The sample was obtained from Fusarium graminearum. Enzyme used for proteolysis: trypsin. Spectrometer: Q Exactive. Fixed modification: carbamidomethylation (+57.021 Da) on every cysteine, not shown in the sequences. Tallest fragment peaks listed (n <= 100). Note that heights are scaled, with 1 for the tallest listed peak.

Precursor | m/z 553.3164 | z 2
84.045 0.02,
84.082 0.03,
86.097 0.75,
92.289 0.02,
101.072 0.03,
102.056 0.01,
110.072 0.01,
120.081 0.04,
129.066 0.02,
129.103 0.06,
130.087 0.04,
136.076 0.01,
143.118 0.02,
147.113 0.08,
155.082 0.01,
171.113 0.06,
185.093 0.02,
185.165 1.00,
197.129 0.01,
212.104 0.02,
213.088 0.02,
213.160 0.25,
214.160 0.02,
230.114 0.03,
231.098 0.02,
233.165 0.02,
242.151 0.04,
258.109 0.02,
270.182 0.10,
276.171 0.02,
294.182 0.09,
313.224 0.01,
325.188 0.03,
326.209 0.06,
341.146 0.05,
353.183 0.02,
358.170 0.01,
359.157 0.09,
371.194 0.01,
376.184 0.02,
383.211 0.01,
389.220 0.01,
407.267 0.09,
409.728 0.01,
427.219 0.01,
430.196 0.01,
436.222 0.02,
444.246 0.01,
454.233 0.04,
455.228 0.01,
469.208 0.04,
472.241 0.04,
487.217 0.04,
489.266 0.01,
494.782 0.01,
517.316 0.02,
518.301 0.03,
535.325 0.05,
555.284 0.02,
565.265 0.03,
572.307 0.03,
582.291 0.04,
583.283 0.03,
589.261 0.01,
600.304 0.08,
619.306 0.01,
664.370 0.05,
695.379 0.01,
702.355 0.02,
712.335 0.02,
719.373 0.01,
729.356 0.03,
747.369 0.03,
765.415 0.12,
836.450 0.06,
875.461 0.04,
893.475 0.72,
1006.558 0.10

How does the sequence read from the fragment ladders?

The neutral mass is 1104.618 Da for the 2+ precursor at m/z 553.3164.

y ladder, starting at 19.018 for water plus a proton, read from the C-terminus:
y1 147.113: +128.095 = K
y2 294.182: +147.069 = F
y3 407.267: +113.085 = L/I
y4 535.325: +128.058 = Q
y5 664.370: +129.045 = E
y6 765.415: +101.045 = T
y7 836.450: +71.035 = A
y8 893.475: +57.025 = G
y9 1006.558: +113.083 = L/I
Last y ion to whole peptide (MH+): 99.07 = V

With a proton (1.007) as the starting point, the b ladder from the N-terminus reads:
b2 213.160: +212.153 = possibly L/I + V (order not shown)
b3 270.182: +57.022 = G

The matched sequence, VLGATEQLFK, has a theoretical mass of 1104.618 Da. The mass differences alone cannot distinguish L from I.

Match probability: 99%
Fragment ions:
147.11,y1
294.18,y2
407.27,y3
535.33,y4
664.37,y5
765.42,y6
383.21,y6 2+
836.45,y7
893.48,y8
1006.56,y9
213.16,b2
270.18,b3
129.10,y1-H2O
130.09,y1-NH3
276.17,y2-H2O
517.32,y4-H2O
518.30,y4-NH3
409.73,y7-H2O 2+
875.46,y8-H2O
494.78,y9-H2O 2+
185.17,a2
129.07,internal GA
143.12,internal LG-CO
171.11,internal LG
212.10,internal GAT-H2O
213.09,internal TE-H2O
230.11,internal GAT
231.10,internal TE
242.15,internal QL
258.11,internal EQ
341.15,internal TEQ-H2O
353.18,internal EQL-H2O
359.16,internal TEQ
371.19,internal EQL
389.22,internal QLF
430.20,internal ATEQ
472.24,internal TEQL
84.05,Imm-E-H2O
84.08,Imm-K-NH3
86.10,Imm-L/I
101.07,Imm-Q
102.06,Imm-E
120.08,Imm-F